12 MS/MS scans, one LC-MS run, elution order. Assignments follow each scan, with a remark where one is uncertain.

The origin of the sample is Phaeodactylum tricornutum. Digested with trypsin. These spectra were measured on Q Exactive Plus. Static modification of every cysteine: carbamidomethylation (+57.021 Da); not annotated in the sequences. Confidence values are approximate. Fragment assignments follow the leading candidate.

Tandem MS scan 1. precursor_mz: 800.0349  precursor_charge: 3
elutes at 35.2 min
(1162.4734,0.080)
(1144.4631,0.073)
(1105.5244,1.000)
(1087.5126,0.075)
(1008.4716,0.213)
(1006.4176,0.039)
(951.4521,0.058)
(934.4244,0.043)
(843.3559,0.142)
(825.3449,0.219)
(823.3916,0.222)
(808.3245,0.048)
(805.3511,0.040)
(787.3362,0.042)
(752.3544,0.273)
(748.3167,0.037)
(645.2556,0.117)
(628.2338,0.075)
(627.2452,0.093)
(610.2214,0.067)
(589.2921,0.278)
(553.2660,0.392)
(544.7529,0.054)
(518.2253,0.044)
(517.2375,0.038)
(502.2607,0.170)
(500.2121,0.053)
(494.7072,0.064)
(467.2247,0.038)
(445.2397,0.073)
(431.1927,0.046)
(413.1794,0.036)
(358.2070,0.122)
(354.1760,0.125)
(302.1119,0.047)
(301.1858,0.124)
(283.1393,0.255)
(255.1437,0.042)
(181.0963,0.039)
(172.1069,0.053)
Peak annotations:
301.1858: y_3 +PGK
358.2070: y_4 +G
445.2397: y_5 +S
502.2607: y_6 +G
589.2921: y_7 +S
752.3544: y_8 +Y
823.3916: y_9 +A
951.4521: y_10 +Q
1008.4716: y_11 +G
1105.5244: y_12 +P
553.2660: y_12^2
645.2556: b_9
843.3559: b_11 +PT
1006.4176: b_12 +Y
934.4244: y_10-NH3
467.2247: y_10-H2O^2
1087.5126: y_12-H2O
544.7529: y_12-NH3^2
627.2452: b_9-H2O
628.2338: b_9-NH3
825.3449: b_11-H2O
1162.4734: b_14-H2O
283.1393: int(PGQ)
354.1760: int(PGQA)
517.2375: int(PGQAY)
Assignment: ASNGGGGGSPTYSSLPGQAYSGSGPGK
Assignment confidence: firm
Intensity explained: 86% | Backbone bonds with an ion: 13 of 26 | Taxon: Phaeodactylum tricornutum | Residues the ladder does not order: A1-S9, P10-T11, S13-L15, P25-K27

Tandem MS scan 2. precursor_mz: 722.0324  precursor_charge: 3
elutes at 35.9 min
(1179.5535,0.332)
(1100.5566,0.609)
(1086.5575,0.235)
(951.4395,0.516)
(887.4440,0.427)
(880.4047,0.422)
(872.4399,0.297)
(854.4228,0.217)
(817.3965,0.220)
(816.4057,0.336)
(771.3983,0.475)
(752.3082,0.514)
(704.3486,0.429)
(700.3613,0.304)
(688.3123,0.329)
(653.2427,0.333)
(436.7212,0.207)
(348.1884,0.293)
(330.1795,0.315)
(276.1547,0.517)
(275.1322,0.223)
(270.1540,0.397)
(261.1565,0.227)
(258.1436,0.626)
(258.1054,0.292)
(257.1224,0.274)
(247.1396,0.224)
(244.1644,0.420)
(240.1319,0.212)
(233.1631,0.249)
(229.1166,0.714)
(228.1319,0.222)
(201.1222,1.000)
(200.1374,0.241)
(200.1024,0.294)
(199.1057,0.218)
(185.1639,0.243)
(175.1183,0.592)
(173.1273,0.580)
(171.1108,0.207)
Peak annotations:
276.1547: y_2 +EK
653.2427: y_5 +DM[Oxidation]D
752.3082: y_6 +V
880.4047: y_7 +K
951.4395: y_8 +A
1179.5535: y_10 +DI
258.1436: b_5^2
700.3613: b_7 +NA
771.3983: b_8 +A
872.4399: b_9 +T
436.7212: b_9^2
1100.5566: b_11 +LD
887.4440: b_17^2
688.3123: y_6-CH4SO
816.4057: y_15-H2O^2
854.4228: b_9-H2O
200.1374: int(AK)
201.1222: int(LD-CO)
229.1166: int(LD)
257.1224: int(NAA)
Assignment: KLDASNAATLDIAKVDM[Oxidation]DEK
Assignment confidence: firm
Intensity explained: 59% | Backbone bonds with an ion: 12 of 19 | Taxon: Phaeodactylum tricornutum | Residues the ladder does not order: K1-S5, N6-A7, D16-M17, E19-K20

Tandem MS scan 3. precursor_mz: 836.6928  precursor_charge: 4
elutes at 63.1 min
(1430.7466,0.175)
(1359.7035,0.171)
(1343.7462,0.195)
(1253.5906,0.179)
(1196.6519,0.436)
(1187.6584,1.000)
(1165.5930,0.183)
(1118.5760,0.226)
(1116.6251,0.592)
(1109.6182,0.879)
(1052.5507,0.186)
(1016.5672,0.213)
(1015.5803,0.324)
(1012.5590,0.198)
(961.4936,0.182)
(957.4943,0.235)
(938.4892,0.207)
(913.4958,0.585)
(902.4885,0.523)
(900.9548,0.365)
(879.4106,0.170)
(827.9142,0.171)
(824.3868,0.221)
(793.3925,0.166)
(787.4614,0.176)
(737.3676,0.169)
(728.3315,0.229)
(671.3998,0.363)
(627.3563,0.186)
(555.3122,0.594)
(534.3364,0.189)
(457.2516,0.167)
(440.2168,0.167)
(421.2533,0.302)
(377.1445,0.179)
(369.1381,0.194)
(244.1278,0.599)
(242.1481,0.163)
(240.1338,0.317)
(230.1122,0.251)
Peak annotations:
421.2533: y_3 +FVR
534.3364: y_4 +I
671.3998: y_5 +H
913.4958: y_7 +NQ
457.2516: y_7^2
1012.5590: y_8 +V
1109.6182: y_9 +P
555.3122: y_9^2
1196.6519: y_10 +S
1359.7035: y_11 +Y
1430.7466: y_12 +A
900.9548: b_16^2
957.4943: b_17^2 +L
827.9142: b_15-NH3^2
Assignment: VVLEKFDIELAHGGYELAYSPVNQHIFVR
Assignment confidence: good
Intensity explained: 40% | Backbone bonds with an ion: 10 of 28 | Taxon: Phaeodactylum tricornutum | Residues the ladder does not order: V1-E16, N23-Q24, F27-R29

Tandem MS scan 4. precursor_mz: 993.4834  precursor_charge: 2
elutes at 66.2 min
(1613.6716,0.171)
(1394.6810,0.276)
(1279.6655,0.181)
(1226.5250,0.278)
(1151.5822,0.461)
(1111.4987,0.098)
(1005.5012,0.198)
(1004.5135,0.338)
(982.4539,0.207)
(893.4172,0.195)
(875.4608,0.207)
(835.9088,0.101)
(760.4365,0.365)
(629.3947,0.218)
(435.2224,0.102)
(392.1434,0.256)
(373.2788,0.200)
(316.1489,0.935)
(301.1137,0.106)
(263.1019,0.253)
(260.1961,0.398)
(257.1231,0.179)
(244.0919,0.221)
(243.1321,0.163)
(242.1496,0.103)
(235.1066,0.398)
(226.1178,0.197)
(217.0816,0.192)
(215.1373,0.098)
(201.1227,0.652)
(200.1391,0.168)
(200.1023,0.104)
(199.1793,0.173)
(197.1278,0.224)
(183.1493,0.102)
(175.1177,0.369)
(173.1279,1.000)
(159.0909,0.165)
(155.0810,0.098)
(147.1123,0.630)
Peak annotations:
147.1123: y_1 +K
260.1961: y_2 +I
373.2788: y_3 +L
629.3947: y_6 +GAQ
760.4365: y_7 +M
875.4608: y_8 +D
1004.5135: y_9 +E
1151.5822: y_10 +F
1279.6655: y_11 +K
1394.6810: y_12 +D
835.9088: y_14^2 +FE
893.4172: y_15^2 +D
201.1227: b_2 +SI
316.1489: b_3 +D
982.4539: b_8
1111.4987: b_9 +E
1226.5250: b_10 +D
1613.6716: b_14
173.1279: a_2
200.1023: int(AQ)
235.1066: int(DF-CO)
242.1496: int(QL)
257.1231: int(GAQ)
263.1019: int(DF)
392.1434: int(DFE)
Assignment: SIDFEDKFEDMGAQLIK
Assignment confidence: firm
Intensity explained: 76% | Backbone bonds with an ion: 12 of 16 | Taxon: Phaeodactylum tricornutum | Residues the ladder does not order: S1-I2, F4-E5, G12-Q14

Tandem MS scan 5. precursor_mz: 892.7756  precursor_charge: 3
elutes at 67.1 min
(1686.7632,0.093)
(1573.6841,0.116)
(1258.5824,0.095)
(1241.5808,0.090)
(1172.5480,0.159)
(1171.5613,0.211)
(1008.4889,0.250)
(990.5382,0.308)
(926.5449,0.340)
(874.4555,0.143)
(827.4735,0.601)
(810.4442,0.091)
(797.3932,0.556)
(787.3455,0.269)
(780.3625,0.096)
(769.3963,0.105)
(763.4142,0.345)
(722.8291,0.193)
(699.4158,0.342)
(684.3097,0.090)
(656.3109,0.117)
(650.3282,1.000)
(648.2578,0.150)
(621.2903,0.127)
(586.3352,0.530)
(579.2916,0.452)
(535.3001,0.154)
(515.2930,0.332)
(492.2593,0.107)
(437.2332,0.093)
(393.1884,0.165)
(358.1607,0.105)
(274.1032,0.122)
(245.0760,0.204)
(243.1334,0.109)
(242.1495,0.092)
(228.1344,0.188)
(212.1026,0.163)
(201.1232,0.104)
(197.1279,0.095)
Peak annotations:
393.1884: y_3 +M[Oxidation]AR
492.2593: y_4 +V
579.2916: y_5 +S
763.4142: y_7 +IA
990.5382: y_9 +VQ
535.3001: b_5
650.3282: b_6 +D
797.3932: b_7 +F
1008.4889: b_9 +PN
1171.5613: b_10 +Y
1258.5824: b_11 +S
722.8291: b_13^2 +AD
1573.6841: b_14 +E
787.3455: b_14^2
1686.7632: b_15 +L
515.2930: y_5-CH4SO
699.4158: y_7-CH4SO
827.4735: y_8-CH4SO
874.4555: y_8-NH3
437.2332: y_8-H2O^2
926.5449: y_9-CH4SO
780.3625: b_7-NH3
621.2903: b_11-NH3^2
656.3109: b_12-H2O^2
769.3963: a_7
212.1026: int(PN)
228.1344: int(VQ)
242.1495: int(QI)
243.1334: int(EL)
245.0760: int(DE)
274.1032: int(SAD)
358.1607: int(DEL)
648.2578: int(PNYSAD)
Assignment: IGNHIDFPNYSADELVQIASVM[Oxidation]AR
Assignment confidence: firm
Intensity explained: 87% | Backbone bonds with an ion: 13 of 23 | Taxon: Phaeodactylum tricornutum | Residues the ladder does not order: I1-I5, P8-N9, A12-D13, V16-Q17, I18-A19, M22-R24

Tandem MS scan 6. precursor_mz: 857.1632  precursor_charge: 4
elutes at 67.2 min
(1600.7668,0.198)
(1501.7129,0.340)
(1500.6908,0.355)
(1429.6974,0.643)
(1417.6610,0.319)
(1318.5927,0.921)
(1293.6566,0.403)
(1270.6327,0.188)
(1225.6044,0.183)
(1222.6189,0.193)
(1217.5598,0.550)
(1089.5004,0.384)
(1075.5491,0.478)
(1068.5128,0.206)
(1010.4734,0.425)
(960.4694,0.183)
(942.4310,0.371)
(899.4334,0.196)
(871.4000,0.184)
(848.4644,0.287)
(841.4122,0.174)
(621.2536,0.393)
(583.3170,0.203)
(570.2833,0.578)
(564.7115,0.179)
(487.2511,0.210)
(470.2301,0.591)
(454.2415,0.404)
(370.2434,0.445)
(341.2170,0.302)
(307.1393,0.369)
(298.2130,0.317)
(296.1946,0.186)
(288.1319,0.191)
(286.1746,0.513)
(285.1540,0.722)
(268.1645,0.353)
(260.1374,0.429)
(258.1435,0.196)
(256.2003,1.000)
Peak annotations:
1075.5491: y_10
1222.6189: y_11 +F
1293.6566: y_12 +A
1010.4734: y_18^2
285.1540: b_4
Assignment: GLGGIFFDDQNNKTPDEHFAFSEEAVNSVIK
Assignment confidence: tentative

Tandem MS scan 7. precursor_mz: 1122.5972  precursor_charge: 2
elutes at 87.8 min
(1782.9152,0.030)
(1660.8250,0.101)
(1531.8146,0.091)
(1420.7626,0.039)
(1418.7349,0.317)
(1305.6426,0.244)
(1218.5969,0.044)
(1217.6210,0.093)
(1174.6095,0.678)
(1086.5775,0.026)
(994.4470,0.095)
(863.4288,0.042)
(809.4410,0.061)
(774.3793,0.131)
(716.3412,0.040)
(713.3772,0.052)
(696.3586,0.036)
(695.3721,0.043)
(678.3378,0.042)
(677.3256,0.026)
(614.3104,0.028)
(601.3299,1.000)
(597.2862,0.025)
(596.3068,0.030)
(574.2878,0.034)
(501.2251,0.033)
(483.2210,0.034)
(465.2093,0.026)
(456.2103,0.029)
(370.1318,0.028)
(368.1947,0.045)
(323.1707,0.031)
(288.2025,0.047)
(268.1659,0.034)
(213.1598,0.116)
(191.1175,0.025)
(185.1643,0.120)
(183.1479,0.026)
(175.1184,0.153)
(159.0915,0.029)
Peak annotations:
175.1184: y_1 +R
288.2025: y_2 +L
601.3299: y_5 +PSE
863.4288: y_7 +FD
1174.6095: y_10 +PTI
1305.6426: y_11 +M
1418.7349: y_12 +L
1531.8146: y_13 +I
213.1598: b_2 +LV
713.3772: b_7
695.3721: b_7-H2O
696.3586: b_7-NH3
809.4410: b_8-NH3
185.1643: a_2
574.2878: int(PTIFD)
Assignment: LVLDGNTILMPTIFDPSELR
Assignment confidence: good
Intensity explained: 74% | Backbone bonds with an ion: 9 of 19 | Taxon: Phaeodactylum tricornutum | Residues the ladder does not order: L1-V2, L3-T7, P11-I13, F14-D15, P16-E18

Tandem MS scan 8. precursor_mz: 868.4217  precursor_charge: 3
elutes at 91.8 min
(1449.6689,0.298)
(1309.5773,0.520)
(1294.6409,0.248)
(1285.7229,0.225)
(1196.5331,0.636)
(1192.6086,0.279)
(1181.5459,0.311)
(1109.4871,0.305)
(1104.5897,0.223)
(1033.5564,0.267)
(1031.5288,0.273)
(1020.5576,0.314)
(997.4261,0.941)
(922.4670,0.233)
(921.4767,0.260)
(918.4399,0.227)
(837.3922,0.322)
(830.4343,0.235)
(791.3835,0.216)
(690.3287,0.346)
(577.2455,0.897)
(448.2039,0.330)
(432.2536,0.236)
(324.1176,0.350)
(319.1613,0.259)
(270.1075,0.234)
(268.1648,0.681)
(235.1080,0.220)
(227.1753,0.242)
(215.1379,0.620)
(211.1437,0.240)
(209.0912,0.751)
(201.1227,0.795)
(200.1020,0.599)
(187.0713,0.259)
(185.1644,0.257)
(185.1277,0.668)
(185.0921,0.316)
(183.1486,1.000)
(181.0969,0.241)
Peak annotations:
319.1613: y_3 +GDK
448.2039: y_4 +E
577.2455: y_5 +E
690.3287: y_6 +I
837.3922: y_7 +F
997.4261: y_8 +C
1196.5331: y_10 +AQ
185.1277: b_2 +AL
1181.5459: b_12
1294.6409: b_13 +I
268.1648: b_3-H2O
791.3835: b_8-H2O
Assignment: ALTSMTGFSLGDILAQCFIEEGDK
Assignment confidence: good
Intensity explained: 37% | Backbone bonds with an ion: 10 of 23 | Taxon: Phaeodactylum tricornutum | Residues the ladder does not order: A1-L2, T3-D12, A15-Q16, G22-K24

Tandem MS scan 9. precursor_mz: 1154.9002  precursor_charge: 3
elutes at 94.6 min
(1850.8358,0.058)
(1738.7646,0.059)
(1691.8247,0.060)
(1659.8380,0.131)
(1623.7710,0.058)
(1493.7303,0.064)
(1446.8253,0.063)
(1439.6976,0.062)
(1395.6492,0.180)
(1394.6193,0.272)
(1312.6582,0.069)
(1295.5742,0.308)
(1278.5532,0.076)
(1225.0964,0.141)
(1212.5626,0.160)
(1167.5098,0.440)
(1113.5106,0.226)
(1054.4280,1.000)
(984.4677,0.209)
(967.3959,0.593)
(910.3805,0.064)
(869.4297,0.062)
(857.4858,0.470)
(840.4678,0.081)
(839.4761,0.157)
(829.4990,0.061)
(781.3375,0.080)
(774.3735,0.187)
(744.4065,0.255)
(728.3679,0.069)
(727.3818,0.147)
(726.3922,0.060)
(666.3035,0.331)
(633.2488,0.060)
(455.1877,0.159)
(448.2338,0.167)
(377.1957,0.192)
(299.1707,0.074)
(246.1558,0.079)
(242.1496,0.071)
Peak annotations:
246.1558: y_2 +AR
377.1957: y_3 +M
448.2338: y_4 +A
666.3035: y_6 +SM
781.3375: y_7 +D
910.3805: y_8 +E
967.3959: y_9 +G
1054.4280: y_10 +S
1167.5098: y_11 +I
1295.5742: y_12 +Q
242.1496: b_2 +IQ
299.1707: b_3 +G
744.4065: b_8
857.4858: b_9 +I
1278.5532: y_12-NH3
726.3922: b_8-H2O
727.3818: b_8-NH3
839.4761: b_9-H2O
840.4678: b_9-NH3
455.1877: int(PGNAD)
Assignment: IQGIGAGFIPGNADTSLLDEVVQISGEDSMAMAR
Assignment confidence: firm
Intensity explained: 68% | Backbone bonds with an ion: 14 of 33 | Taxon: Phaeodactylum tricornutum | Residues the ladder does not order: I1-Q2, I4-F8, P10-V22, S29-M30, A33-R34

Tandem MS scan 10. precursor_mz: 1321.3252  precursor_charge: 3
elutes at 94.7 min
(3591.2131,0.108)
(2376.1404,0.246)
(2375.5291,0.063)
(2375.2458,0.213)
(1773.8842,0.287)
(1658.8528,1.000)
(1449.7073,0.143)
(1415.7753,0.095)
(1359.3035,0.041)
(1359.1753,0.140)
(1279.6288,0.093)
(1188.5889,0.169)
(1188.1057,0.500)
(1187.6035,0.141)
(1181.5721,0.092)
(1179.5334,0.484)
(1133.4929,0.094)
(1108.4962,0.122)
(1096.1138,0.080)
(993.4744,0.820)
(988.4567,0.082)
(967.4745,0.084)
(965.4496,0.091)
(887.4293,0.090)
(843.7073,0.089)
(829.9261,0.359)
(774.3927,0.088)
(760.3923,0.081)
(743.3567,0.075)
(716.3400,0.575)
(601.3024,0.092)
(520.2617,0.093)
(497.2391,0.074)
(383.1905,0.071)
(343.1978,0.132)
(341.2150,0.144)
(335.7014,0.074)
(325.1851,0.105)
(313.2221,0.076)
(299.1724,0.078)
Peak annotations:
993.4744: y_8
497.2391: y_8^2
1108.4962: y_9 +D
1179.5334: y_10 +A
1658.8528: y_15
829.9261: y_15^2
1773.8842: y_16 +D
887.4293: y_16^2
1187.6035: y_21^2
341.2150: b_4
760.3923: b_8
1133.4929: b_11 +EED
716.3400: y_13-NH3^2
313.2221: a_4
343.1978: int(IGAT)
383.1905: int(DPLG)
Assignment: AAVVTGNFEEDIGATLPLGFWDPLGLVADGNQEKFDR
Assignment confidence: good
Intensity explained: 61% | Backbone bonds with an ion: 9 of 36 | Taxon: Phaeodactylum tricornutum | Residues the ladder does not order: A1-V4, T5-F8, E9-D11, I12-L16, P17-W21, P23-V27, G30-R37

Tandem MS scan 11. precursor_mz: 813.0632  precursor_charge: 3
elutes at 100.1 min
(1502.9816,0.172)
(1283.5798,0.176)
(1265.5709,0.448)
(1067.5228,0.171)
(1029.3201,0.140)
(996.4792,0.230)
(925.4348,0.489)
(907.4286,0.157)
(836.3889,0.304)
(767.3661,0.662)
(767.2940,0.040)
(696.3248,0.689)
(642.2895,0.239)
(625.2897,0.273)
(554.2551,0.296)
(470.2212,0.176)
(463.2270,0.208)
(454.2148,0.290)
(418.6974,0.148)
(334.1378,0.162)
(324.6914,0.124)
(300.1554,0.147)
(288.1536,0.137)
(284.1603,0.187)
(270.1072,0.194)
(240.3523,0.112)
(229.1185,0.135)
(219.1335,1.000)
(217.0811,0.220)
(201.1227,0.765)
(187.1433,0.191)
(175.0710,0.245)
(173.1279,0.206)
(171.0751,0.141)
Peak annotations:
219.1335: y_2 +SL
554.2551: b_5
625.2897: b_6 +A
696.3248: b_7 +A
767.3661: b_8 +A
925.4348: b_10 +SA
463.2270: b_10^2
996.4792: b_11 +A
1067.5228: b_12 +A
1283.5798: b_14 +DT
642.2895: b_14^2
201.1227: y_2-H2O
288.1536: y_3-H2O
836.3889: b_9-H2O
418.6974: b_9-H2O^2
907.4286: b_10-H2O
454.2148: b_10-H2O^2
1265.5709: b_14-H2O
175.0710: int(SS)
217.0811: int(DT)
229.1185: int(LD)
300.1554: int(LDA)
334.1378: int(DAF)
Assignment: [Gln->pyro-Glu]-QKDQAAAASAAADTISTLDAFTSSL
Assignment confidence: good
Intensity explained: 82% | Backbone bonds with an ion: 9 of 24 | Taxon: Phaeodactylum tricornutum | Residues the ladder does not order: Q1-A5, S9-A10, D13-T14, I15-S23, S24-L25

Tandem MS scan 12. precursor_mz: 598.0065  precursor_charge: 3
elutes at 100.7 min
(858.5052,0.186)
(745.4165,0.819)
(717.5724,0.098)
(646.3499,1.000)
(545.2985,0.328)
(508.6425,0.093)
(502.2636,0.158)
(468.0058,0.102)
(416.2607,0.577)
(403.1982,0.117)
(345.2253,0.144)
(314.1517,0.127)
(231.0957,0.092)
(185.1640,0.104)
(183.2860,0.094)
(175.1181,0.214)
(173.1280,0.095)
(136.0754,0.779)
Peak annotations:
175.1181: y_1 +R
345.2253: y_3 +GI
416.2607: y_4 +A
545.2985: y_5 +E
646.3499: y_6 +T
745.4165: y_7 +V
858.5052: y_8 +L
314.1517: b_3-H2O
173.1280: a_2
231.0957: int(TE)
403.1982: int(SMLA)
136.0754: imm. Y
Assignment: ISMLAVVGYLVTEAGIR
Assignment confidence: good
Intensity explained: 87% | Backbone bonds with an ion: 7 of 16 | Taxon: Phaeodactylum tricornutum | Residues the ladder does not order: I1-Y9, G15-I16